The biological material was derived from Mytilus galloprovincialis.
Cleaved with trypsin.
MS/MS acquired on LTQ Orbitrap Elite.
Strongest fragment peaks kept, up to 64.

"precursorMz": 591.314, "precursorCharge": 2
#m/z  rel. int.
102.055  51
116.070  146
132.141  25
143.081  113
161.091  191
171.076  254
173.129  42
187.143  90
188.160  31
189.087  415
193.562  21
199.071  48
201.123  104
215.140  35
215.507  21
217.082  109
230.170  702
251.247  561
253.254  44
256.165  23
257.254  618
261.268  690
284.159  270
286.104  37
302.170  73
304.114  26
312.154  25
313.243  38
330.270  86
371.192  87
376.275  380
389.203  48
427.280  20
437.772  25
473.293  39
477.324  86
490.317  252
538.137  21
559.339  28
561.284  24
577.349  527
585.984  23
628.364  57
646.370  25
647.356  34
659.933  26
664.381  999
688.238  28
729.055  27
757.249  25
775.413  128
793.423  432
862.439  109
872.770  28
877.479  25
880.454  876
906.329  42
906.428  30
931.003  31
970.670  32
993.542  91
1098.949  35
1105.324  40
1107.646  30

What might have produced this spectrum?
STLSESSNK(+229.16)
P(correct): 0.99

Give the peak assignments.
imm. E: 102.055
a2: 161.091
b2-H2O: 171.076
int LS-CO: 173.129
int TL-CO: 187.143
b2: 189.087
int SE-H2O: 199.071
int LS: 201.123
int TL: 215.140
int SE: 217.082
whole tag: 230.170
b3-H2O: 284.159
int SES-H2O: 286.104
b3: 302.170
int SES: 304.114
b4-H2O: 371.192
y1: 376.275
b4: 389.203
y2-NH3: 473.293
y2: 490.317
y3-H2O: 559.339
y3: 577.349
y4-H2O: 646.370
y4-NH3: 647.356
y4: 664.381
y5-H2O: 775.413
y5: 793.423
y6-H2O: 862.439
y6: 880.454
y7: 993.542